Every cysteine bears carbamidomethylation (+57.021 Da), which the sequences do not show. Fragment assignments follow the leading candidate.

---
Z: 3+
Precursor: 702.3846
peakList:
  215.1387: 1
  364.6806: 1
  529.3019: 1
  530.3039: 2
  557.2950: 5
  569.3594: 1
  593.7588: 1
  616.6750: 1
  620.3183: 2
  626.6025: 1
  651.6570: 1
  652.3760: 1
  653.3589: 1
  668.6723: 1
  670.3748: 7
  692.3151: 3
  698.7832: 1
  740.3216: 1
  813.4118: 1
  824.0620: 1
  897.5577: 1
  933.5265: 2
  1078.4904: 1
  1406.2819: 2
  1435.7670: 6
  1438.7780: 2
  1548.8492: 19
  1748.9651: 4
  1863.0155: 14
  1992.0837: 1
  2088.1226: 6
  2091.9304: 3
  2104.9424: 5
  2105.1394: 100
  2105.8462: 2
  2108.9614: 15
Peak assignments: [(530.30, "y4"), (620.32, "y9^2"), (1435.77, "y11"), (1548.85, "y12"), (1748.97, "y14"), (1863.02, "y15"), (1992.08, "y16"), (557.30, "b5"), (670.37, "b6"), (652.38, "b6-18"), (653.36, "b6-17"), (215.14, "a2"), (529.30, "a5"), (2105.14, "precursor")]
Match: LENSIIPVHK(+86.04)QTENLQR
Estimated probability: 0.40
Other candidates: something unlisted (prob. 0.60)
Observed mass: 2104.132 Da

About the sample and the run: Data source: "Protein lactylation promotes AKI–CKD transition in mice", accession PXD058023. The origin of the sample is Mus musculus. Recorded for this sample: material: kidney. The peptides result from digestion with trypsin. Instrument = timsTOF Pro. Processing: isotope clusters collapsed and converted to charge 1; other peaks left as measured.